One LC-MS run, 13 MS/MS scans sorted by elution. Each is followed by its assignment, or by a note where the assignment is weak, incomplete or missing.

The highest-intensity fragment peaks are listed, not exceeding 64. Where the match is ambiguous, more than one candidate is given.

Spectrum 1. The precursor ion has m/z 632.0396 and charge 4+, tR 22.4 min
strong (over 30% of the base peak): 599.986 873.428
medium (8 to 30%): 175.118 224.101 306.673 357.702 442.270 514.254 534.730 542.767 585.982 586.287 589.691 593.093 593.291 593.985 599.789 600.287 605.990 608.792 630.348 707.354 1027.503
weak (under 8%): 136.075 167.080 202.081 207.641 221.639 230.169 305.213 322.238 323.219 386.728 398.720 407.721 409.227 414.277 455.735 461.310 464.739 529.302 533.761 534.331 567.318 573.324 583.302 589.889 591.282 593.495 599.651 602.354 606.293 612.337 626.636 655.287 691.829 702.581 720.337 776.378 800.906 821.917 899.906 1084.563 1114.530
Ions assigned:
175.118,y1
409.227,y3
707.354,y6
534.730,y9^2+
655.287,y12^2+
442.270,b1
221.639,b1^2+
529.302,b2
630.348,b3
407.721,b5^2+
464.739,b6^2+
608.792,b9^2+
776.378,y7-H3PO4
873.428,y8-H3PO4
1027.503,y10-H3PO4
514.254,y10-H3PO4^2+
1114.530,y11-H3PO4
606.293,y12-H3PO4^2+
612.337,b3-H2O
306.673,b3-H2O^2+
398.720,b5-H2O^2+
455.735,b6-H2O^2+
542.767,b8-H2O^2+
599.789,b9-H2O^2+
600.287,b9-NH3^2+
691.829,b11-H2O^2+
720.337,b12-H2O^2+
414.277,a1
602.354,a3
202.081,SN internal
305.213,intact tag
Top candidate: (tmtpro)-HSTPSNSSNPSGPPS(ph)PNSPHR
Certainty: 98%
Monoisotopic mass: 2524.1417 Da
Cleavages seen: 10 of 20
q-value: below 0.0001

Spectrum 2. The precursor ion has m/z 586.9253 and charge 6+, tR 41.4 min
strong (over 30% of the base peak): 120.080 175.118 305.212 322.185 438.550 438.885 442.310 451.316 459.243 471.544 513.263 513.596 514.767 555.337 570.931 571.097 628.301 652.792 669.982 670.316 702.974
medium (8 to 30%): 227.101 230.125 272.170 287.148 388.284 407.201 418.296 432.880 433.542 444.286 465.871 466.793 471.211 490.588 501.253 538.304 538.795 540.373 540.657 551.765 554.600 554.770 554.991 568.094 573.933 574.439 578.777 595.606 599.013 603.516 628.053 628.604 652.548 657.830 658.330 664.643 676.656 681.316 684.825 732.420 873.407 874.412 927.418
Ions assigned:
175.118,y1
322.185,y2
459.243,y3
230.125,y3^2+
407.201,y6^2+
471.211,y10^3+
514.767,b6^2+
120.080,immonium F
305.212,intact tag
Top candidate: (tmtpro)-RPPEEDFRHS(ph)PEEDFRQS(ph)PQEHFR
Certainty: 90%
Monoisotopic mass: 3515.5370 Da
Cleavages seen: 6 of 23
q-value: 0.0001

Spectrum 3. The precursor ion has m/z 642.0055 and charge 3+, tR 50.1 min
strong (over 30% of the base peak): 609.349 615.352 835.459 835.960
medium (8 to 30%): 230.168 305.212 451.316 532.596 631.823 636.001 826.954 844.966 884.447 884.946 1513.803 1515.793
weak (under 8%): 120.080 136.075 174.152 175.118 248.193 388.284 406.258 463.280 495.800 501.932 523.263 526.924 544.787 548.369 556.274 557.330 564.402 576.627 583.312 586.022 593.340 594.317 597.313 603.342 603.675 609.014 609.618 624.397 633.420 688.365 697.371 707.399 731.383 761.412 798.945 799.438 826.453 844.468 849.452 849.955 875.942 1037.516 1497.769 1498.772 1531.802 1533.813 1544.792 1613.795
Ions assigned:
451.316,y1
564.402,y2
544.787,y6^2+
406.258,b1
463.280,b2
594.317,b3
707.399,b4
1037.516,b7
597.313,b8^2+
633.420,y3-H3PO4
495.800,y6-H3PO4^2+
631.823,b9-H3PO4^2+
688.365,b10-H3PO4^2+
609.349,prec-H3PO4^3+
636.001,prec-H2O^3+
305.212,intact tag
Top candidate: (tmtpro)-TGMIESNRS(ph)IK(tmtpro)
Certainty: 99%
Monoisotopic mass: 1923.0146 Da
Cleavages seen: 9 of 10
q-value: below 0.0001

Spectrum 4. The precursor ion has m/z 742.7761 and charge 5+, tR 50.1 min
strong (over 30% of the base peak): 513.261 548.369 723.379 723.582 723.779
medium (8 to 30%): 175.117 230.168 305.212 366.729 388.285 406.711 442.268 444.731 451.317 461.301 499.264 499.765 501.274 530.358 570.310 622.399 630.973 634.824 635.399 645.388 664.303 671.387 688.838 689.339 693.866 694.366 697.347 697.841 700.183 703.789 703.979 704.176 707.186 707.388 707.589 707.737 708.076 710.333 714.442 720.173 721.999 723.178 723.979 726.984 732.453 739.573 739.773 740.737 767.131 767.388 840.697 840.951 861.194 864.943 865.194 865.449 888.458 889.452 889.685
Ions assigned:
451.317,y1
548.369,y2
406.711,y4^2+
671.387,y6^2+
442.268,b1
888.458,b5
444.731,b5^2+
513.261,b6^2+
530.358,y2-H2O
697.347,y3-H2O
714.442,y4-H3PO4
622.399,y6-H3PO4^2+
723.178,prec-H3PO4^5+
305.212,intact tag
Top candidate: (tmtpro)-HQFGNHIEGS(ph)PERDPSPVPK(tmtpro)PS(ph)PK(tmtpro)
Certainty: 50%
Alternative assignments: (tmtpro)-HQFGNHIEGS(ph)PERDPS(ph)PVPK(tmtpro)PSPK(tmtpro), probability 30%; (tmtpro)-HQFGNHIEGSPERDPS(ph)PVPK(tmtpro)PS(ph)PK(tmtpro), probability 10%
These differ only in where the modification sits.

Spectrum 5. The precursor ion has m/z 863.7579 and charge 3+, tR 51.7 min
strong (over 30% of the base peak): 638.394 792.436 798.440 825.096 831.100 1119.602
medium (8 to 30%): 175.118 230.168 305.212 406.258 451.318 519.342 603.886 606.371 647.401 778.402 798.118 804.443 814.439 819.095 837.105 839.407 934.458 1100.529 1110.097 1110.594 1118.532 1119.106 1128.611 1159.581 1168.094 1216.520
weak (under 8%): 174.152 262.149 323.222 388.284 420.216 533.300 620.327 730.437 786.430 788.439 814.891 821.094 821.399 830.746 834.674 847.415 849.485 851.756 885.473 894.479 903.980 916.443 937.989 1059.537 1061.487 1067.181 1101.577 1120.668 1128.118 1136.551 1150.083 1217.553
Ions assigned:
175.118,y1
262.149,y2
420.216,y4
533.300,y5
620.327,y6
778.402,y8
1216.520,y12
406.258,b1
519.342,b2
606.371,b3
603.886,b6^2+
847.415,y9-H3PO4
934.458,y10-H3PO4
1118.532,y12-H3PO4
638.394,b7-H3PO4^2+
730.437,b9-H3PO4^2+
831.100,prec-H3PO4^3+
305.212,intact tag
Top candidate: (tmtpro)-TLSPAK(tmtpro)S(ph)PSSS(ph)TGSIASSR
Certainty: 75%
Alternative assignments: (tmtpro)-TLSPAK(tmtpro)S(ph)PSS(ph)STGSIASSR, probability 15%
These differ only in where the modification sits.

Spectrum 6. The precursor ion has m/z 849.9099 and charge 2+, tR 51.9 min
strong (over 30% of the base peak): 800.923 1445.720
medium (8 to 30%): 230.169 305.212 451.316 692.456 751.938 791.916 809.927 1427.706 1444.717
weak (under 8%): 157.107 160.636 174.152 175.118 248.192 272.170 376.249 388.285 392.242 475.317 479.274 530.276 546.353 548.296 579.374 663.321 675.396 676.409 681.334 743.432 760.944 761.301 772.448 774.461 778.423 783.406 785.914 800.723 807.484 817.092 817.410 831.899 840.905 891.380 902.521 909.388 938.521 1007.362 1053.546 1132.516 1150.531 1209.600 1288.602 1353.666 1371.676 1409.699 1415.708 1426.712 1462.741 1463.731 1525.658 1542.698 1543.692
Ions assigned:
451.316,y1
579.374,y2
692.456,y3
807.484,y4
938.521,y5
1053.546,y6
392.242,b1
479.274,b2
761.301,b4
1007.362,b6
1209.600,y8-H3PO4
548.296,b3-H3PO4
663.321,b4-H3PO4
909.388,b6-H3PO4
1150.531,b8-H3PO4
800.923,prec-H3PO4^2+
840.905,prec-H2O^2+
305.212,intact tag
Top candidate: (tmtpro)-SSS(ph)DMDLQK(tmtpro)
Certainty: 98%
Monoisotopic mass: 1697.8192 Da
Cleavages seen: 8 of 8
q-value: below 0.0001

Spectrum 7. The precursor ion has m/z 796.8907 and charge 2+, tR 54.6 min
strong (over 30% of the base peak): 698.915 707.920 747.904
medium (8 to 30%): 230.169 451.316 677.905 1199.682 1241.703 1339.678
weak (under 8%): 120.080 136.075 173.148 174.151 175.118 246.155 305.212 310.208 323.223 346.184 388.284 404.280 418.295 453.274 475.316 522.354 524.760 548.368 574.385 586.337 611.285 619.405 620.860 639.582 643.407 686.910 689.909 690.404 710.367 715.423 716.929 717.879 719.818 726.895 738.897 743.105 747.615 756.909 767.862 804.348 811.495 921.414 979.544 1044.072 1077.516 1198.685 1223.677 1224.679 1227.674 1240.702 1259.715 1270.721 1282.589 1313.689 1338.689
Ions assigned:
175.118,y1
246.155,y2
586.337,y5
418.295,b1
475.316,b2
574.385,b3
921.414,y8-H3PO4
1077.516,y10-H3PO4
643.407,b4-H3PO4
747.904,prec-H3PO4^2+
305.212,intact tag
Top candidate: (tmtpro)-LGVS(ph)VS(ph)PSRAR
Certainty: 90%
Monoisotopic mass: 1591.7809 Da
Cleavages seen: 6 of 10
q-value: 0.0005

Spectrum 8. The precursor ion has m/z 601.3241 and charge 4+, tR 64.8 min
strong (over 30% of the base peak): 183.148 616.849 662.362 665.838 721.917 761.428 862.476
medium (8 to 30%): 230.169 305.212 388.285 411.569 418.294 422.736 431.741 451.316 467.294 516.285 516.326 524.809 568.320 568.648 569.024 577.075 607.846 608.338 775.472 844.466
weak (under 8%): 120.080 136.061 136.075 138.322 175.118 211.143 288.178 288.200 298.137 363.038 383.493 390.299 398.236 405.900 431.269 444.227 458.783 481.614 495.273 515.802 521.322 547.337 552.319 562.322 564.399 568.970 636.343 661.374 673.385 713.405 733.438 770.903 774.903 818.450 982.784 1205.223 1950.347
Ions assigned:
451.316,y1
516.285,y5^2+
665.838,y8^2+
444.227,y8^3+
770.903,y10^2+
418.294,b1
547.337,b2
662.362,b3
761.428,b4
862.476,b5
467.294,y5-H3PO4^2+
524.809,y6-H3PO4^2+
568.320,y7-H3PO4^2+
616.849,y8-H3PO4^2+
673.385,y9-H3PO4^2+
721.917,y10-H3PO4^2+
844.466,b5-H2O
390.299,a1
733.438,a4
183.148,PI-CO internal
211.143,PI internal
305.212,intact tag
Top candidate: (tmtpro)-IEDVTPIPSDS(ph)TRRK(tmtpro)
Certainty: 65%
Alternative assignments: (tmtpro)-IEDVTPIPSDST(ph)RRK(tmtpro), probability 35%
These differ only in where the modification sits.

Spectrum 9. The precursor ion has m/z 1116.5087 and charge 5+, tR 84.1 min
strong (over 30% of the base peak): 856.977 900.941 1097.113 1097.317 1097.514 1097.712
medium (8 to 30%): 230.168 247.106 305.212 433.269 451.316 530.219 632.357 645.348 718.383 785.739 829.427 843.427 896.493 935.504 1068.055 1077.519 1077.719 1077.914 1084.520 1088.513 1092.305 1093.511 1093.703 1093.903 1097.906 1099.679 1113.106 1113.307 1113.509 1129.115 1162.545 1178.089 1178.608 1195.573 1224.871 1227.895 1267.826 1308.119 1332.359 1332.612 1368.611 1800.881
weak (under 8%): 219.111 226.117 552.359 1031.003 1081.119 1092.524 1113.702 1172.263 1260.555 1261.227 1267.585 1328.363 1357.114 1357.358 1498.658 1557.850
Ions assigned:
451.316,y1
552.359,y2
896.493,y5
856.977,y10^2+
785.739,y15^3+
829.427,y16^3+
433.269,b1
645.348,b3
632.357,b6^2+
718.383,b8^2+
843.427,b10^2+
1800.881,b11
900.941,b11^2+
1031.003,b13^2+
1088.513,b14^2+
1129.115,y15-H3PO4^2+
1113.106,prec-NH3^5+
305.212,intact tag
1113.307,prec-NH3^5+ M+1
1113.509,prec-NH3^5+ M+2
1113.702,prec-NH3^5+ M+3
Top candidate: (tmtpro)-QPDAK(tmtpro)DGDSYDPYDFS(ph)DTEEEMPQVHT(ph)PK(tmtpro)TADSQETK(tmtpro)
Certainty: 55%
Alternative assignments: (tmtpro)-QPDAK(tmtpro)DGDSYDPYDFSDT(ph)EEEMPQVHT(ph)PK(tmtpro)TADSQETK(tmtpro), probability 25%; another sequence or form, probability 20%
These differ only in where the modification sits.

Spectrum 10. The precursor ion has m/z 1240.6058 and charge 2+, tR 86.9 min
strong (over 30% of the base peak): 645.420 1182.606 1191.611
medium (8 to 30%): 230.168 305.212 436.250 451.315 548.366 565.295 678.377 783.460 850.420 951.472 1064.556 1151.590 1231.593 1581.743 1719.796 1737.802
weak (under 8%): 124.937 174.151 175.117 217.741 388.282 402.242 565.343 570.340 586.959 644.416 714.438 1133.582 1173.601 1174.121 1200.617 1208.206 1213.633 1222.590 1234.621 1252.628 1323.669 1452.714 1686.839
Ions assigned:
451.315,y1
548.366,y2
645.420,y3
436.250,b1
565.295,b2
678.377,b3
850.420,b5
951.472,b6
1064.556,b7
1151.590,b8
1252.628,b9
1323.669,b10
1452.714,b11
1581.743,b12
714.438,y4-H3PO4
1133.582,b8-H2O
1234.621,b9-H2O
1737.802,b14-H3PO4
1191.611,prec-H3PO4^2+
1231.593,prec-H2O^2+
305.212,intact tag
Top candidate: (tmtpro)-MEIGDTLSTAEESS(ph)PPK(tmtpro)
Certainty: 95%
Monoisotopic mass: 2479.2050 Da
Cleavages seen: 14 of 16

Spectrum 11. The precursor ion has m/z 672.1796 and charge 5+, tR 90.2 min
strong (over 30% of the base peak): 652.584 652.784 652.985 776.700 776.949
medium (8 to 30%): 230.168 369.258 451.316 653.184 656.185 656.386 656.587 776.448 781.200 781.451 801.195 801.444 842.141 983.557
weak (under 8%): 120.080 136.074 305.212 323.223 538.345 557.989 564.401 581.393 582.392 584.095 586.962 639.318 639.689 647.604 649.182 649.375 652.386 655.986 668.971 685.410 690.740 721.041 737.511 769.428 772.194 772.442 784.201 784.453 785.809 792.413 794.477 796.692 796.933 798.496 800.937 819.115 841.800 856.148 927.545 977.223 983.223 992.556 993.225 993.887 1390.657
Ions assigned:
451.316,y1
538.345,y2
685.410,y3
798.496,y4
927.545,y5
794.477,y8^2+
737.511,b1
369.258,b1^2+
983.557,b3-H2O
652.584,prec-H3PO4^5+
120.080,immonium F
305.212,intact tag
652.784,prec-H3PO4^5+ M+1
652.985,prec-H3PO4^5+ M+2
653.184,prec-H3PO4^5+ M+3
Top candidate: (tmtpro)-K(tmtpro)PS(ph)ASERLPDEK(tmtpro)VELFSK(tmtpro)
Certainty: 50%
Alternative assignments: (tmtpro)-K(tmtpro)PSAS(ph)ERLPDEK(tmtpro)VELFSK(tmtpro), probability 40%
These differ only in where the modification sits.

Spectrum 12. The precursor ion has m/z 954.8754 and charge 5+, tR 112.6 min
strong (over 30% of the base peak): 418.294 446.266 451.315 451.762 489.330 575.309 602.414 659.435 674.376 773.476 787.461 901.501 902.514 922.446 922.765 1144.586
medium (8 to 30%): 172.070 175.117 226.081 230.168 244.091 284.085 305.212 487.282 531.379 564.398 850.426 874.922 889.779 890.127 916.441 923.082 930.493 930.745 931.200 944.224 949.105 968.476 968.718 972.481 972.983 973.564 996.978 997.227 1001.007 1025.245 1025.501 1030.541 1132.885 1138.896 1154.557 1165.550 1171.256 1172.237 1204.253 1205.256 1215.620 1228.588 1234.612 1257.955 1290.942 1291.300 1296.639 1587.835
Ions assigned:
175.117,y1
446.266,y4
575.309,y5
674.376,y6
787.461,y7
901.501,y8
1030.541,y9
1144.586,y10
418.294,b1
489.330,b2
602.414,b3
659.435,b4
773.476,b5
902.514,b6
305.212,intact tag
Top candidate: (tmtpro)-IALGNEAS(ph)TVQEEEQDRK(tmtpro)GSHTDLESINENLVESALR
Certainty: 30%
Alternative assignments: (tmtpro)-IALGNEASTVQEEEQDRK(tmtpro)GSHTDLES(ph)INENLVESALR, probability 25%; (tmtpro)-IALGNEASTVQEEEQDRK(tmtpro)GS(ph)HTDLESINENLVESALR, probability 15%; (tmtpro)-IALGNEAST(ph)VQEEEQDRK(tmtpro)GSHTDLESINENLVESALR, probability 10%; another sequence or form, probability 20%
These differ only in where the modification sits.

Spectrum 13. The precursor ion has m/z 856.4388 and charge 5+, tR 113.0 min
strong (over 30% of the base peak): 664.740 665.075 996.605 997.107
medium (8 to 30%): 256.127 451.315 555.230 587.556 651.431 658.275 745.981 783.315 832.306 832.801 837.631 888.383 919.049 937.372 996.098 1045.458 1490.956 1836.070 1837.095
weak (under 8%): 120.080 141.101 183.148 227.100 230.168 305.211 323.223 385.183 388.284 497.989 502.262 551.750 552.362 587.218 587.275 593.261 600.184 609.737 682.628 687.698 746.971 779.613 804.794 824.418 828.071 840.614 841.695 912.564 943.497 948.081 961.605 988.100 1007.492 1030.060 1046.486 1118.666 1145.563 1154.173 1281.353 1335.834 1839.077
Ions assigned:
961.605,y6
1490.956,y8
745.981,y8^2+
912.564,y11^2+
948.081,y12^2+
996.605,y13^2+
664.740,y13^3+
832.306,b12^2+
587.556,b13^3+
937.372,b14^2+
658.275,b15^3+
988.100,y13-NH3^2+
609.737,b9-H3PO4^2+
783.315,b12-H3PO4^2+
888.383,b14-H3PO4^2+
1045.458,b18-H3PO4^2+
256.127,PAS internal
502.262,PASFV internal
120.080,immonium F
305.211,intact tag
665.075,y13^3+ M+1
832.801,b12^2+ M+1
997.107,y13^2+ M+1
Top candidate: (tmtpro)-HDS(ph)SGS(ph)GHSAFEPLVASGVPASFVPK(tmtpro)PGSLK(tmtpro)R
Certainty: 20%
Alternative assignments: (tmtpro)-HDS(ph)SGSGHS(ph)AFEPLVASGVPASFVPK(tmtpro)PGSLK(tmtpro)R, probability 15%; (tmtpro)-HDSS(ph)GS(ph)GHSAFEPLVASGVPASFVPK(tmtpro)PGSLK(tmtpro)R, probability 15%; (tmtpro)-HDS(ph)S(ph)GSGHSAFEPLVASGVPASFVPK(tmtpro)PGSLK(tmtpro)R, probability 15%; another sequence or form, probability 35%
These differ only in where the modification sits.

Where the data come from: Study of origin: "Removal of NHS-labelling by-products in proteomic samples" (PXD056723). Species listed for the study: Homo sapiens and Bos taurus. Sample details: strain: Expi293; material: cell line tryptic peptides; treatment: pooled quench conditions; extract: phosphopeptide enriched (Zr IMAC); pooled channels: Tris, hydroxylamine, methylamine quench. Peptides were produced with trypsin as the protease. Instrument: Orbitrap Ascend (fragmentation by HCD).